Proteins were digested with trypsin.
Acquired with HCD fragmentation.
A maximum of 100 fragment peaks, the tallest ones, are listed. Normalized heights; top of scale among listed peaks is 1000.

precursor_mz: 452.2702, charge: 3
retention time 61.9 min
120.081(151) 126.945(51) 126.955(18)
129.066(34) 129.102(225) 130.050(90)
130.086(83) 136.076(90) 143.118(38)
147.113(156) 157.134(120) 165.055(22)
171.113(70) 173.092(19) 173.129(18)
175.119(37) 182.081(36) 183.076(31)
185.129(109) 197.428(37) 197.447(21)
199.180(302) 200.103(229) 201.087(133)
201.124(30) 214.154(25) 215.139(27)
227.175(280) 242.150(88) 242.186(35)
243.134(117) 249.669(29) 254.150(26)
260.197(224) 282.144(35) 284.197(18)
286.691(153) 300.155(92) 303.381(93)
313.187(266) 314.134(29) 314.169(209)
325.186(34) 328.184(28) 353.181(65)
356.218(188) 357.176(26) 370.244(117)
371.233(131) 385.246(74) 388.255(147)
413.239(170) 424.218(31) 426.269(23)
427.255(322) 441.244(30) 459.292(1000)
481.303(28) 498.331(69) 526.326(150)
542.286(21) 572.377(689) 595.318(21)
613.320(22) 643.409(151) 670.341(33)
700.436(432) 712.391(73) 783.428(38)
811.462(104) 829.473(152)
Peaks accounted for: 147.11 = y1 +K, 260.20 = y2 +L, 388.26 = y3 +Q, 459.29 = y4 +A, 572.38 = y5 +L, 286.69 = y5++, 700.44 = y6 +Q, 829.47 = y7 +E, 284.20 = b3 +VLA, 526.33 = b5 +LE, 783.43 = b7 +EQ, 129.10 = y1-H2O, 130.09 = y1-NH3, 242.19 = y2-H2O, 370.24 = y3-H2O, 371.23 = y3-NH3, 811.46 = y7-H2O, 498.33 = a5, 157.13 = int(LA-CO), 185.13 = int(LA), 200.10 = int(AQ), 214.15 = int(QL-CO), 215.14 = int(LE-CO), 242.15 = int(QL), 243.13 = int(LE), 313.19 = int(QLA), 314.17 = int(ALE), 426.27 = int(LAQL), 427.26 = int(LALE), 441.24 = int(QLAQ)
Leading candidate: VLALEEQLAQLK - highly likely, 95%
Mods: none
Formula: C61H107N15O19
Error: +1.5 ppm
Precursor neutral mass: 1353.789 Da